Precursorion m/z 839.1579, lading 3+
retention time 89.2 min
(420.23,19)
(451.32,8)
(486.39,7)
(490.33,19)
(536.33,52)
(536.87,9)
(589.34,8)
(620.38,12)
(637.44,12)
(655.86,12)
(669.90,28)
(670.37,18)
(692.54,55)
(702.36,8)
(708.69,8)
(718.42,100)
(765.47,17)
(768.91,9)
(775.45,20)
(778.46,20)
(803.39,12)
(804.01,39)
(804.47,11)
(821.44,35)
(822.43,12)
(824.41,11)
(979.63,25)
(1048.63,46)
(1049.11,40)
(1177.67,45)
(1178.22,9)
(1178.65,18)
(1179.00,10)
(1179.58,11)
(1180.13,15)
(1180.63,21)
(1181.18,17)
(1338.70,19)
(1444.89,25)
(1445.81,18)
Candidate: [+304.2071]-DIRPVADAPVPTPGPLEVLVR (0.90)
Mods: a TMTpro tag on the N-terminus
Intensity explained: 49%
Bonds covered: 7 of 20
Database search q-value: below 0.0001
Source protein: Putative Zinc-containing dehydrogenase (KY5_6962, A0A291QJI8)
Observed mass: 2514.452 Da
Residues whose order the peaks leave open: I2-D7, A8-P9, P13-E17, V18-R21
Interpreted peaks:
(420.23,19) <b1>
(451.32,8) <n/a>
(486.39,7) <y4>
(490.33,19) <y9^2+>
(536.33,52) <b7^2+>
(536.87,9) <n/a>
(589.34,8) <y11^2+>
(620.38,12) <b9^2+>
(637.44,12) <n/a>
(655.86,12) <n/a>
(669.90,28) <b10^2+>
(670.37,18) <n/a>
(692.54,55) <n/a>
(702.36,8) <n/a>
(708.69,8) <n/a>
(718.42,100) <b11^2+>
(765.47,17) <n/a>
(768.91,9) <b12^2+>
(775.45,20) <n/a>
(778.46,20) <n/a>
(803.39,12) <n/a>
(804.01,39) <n/a>
(804.47,11) <n/a>
(821.44,35) <n/a>
(822.43,12) <n/a>
(824.41,11) <n/a>
(979.63,25) <y9>
(1048.63,46) <y20^2+>
(1049.11,40) <n/a>
(1177.67,45) <y11>
(1178.22,9) <n/a>
(1178.65,18) <n/a>
(1179.00,10) <n/a>
(1179.58,11) <n/a>
(1180.13,15) <n/a>
(1180.63,21) <n/a>
(1181.18,17) <n/a>
(1338.70,19) <b10>
(1444.89,25) <y14>
(1445.81,18) <y14 iso1>

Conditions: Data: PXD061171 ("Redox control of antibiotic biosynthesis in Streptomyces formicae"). Biological source: Streptomyces formicae. Sample details: material: whole-cell biomass; medium: SFM agar; time: 5 days growth. The sample was digested using trypsin. The spectra come from Orbitrap Eclipse, and fragmentation was by CID. Low-resolution MS/MS; allow 0.5 m/z on fragment masses.